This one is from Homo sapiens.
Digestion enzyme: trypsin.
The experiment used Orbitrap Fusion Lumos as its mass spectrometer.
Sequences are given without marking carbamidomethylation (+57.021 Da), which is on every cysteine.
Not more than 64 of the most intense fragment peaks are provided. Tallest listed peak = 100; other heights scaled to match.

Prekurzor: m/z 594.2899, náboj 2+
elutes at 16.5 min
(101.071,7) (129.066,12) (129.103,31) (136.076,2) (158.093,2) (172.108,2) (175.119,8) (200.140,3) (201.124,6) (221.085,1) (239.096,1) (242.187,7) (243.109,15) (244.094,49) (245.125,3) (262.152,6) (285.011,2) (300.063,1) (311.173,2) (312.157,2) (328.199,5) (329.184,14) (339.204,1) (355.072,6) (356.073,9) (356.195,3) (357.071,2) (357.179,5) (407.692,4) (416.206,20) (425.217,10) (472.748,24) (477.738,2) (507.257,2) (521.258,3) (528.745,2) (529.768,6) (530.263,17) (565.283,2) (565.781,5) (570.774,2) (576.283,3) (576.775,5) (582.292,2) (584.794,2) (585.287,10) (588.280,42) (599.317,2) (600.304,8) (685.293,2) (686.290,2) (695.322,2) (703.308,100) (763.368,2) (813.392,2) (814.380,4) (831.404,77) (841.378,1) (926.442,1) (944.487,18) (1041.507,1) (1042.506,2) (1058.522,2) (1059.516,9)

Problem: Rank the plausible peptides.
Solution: GAN[Deamidated]LKDYYSR
Est. probability: 99%
Alternative assignments: none close

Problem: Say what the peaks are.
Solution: {"101.071": "a2", "129.066": "b2", "136.076": "Imm-Y", "158.093": "y1-NH3", "175.119": "y1", "242.187": "int LK", "244.094": "b3", "245.125": "y2-NH3", "262.152": "y2", "329.184": "a4", "357.179": "b4", "407.692": "y6-NH3++", "416.206": "y6++", "425.217": "y3", "472.748": "y7++", "521.258": "y8-H2O++", "530.263": "y8++", "565.781": "y9++", "582.292": "b6-H2O", "585.287": "precursor-H2O++", "588.280": "y4", "600.304": "b6", "685.293": "y5-H2O", "703.308": "y5", "763.368": "b7", "813.392": "y6-H2O", "814.380": "y6-NH3", "831.404": "y6", "944.487": "y7", "1041.507": "y8-H2O", "1042.506": "y8-H2O 13C", "1059.516": "y8"}